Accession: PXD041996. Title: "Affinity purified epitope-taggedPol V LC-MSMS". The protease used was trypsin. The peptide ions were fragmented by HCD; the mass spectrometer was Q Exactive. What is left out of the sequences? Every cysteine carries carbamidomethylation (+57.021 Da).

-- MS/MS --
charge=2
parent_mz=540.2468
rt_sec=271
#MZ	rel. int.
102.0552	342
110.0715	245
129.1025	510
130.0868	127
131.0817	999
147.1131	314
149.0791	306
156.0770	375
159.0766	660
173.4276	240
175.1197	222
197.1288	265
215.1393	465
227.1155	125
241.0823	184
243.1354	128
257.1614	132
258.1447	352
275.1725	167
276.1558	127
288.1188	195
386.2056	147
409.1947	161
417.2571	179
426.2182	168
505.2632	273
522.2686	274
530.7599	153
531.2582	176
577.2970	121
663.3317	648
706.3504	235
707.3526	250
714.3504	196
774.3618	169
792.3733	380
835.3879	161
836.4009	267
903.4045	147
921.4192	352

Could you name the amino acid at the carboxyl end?
Lysine, written K.

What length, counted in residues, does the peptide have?
A total of 10 residues.

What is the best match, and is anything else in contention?
1) SAEEGTTEQK	99%

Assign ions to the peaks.
102.06 (imm. E) | 129.10 (y(1)-H2O) | 130.09 (y(1)-NH3) | 131.08 (a(2)) | 147.11 (y(1)) | 159.08 (b(2)) | 257.16 (y(2)-H2O) | 258.14 (y(2)-NH3) | 275.17 (y(2)) | 288.12 (b(3)) | 386.21 (y(3)-H2O) | 505.26 (y(4)) | 663.33 (y(6)) | 774.36 (y(7)-H2O) | 792.37 (y(7)) | 903.40 (y(8)-H2O) | 921.42 (y(8))

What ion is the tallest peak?
m/z 131.0817: a(2), the first 2 residues (SA), charge 1+, minus CO.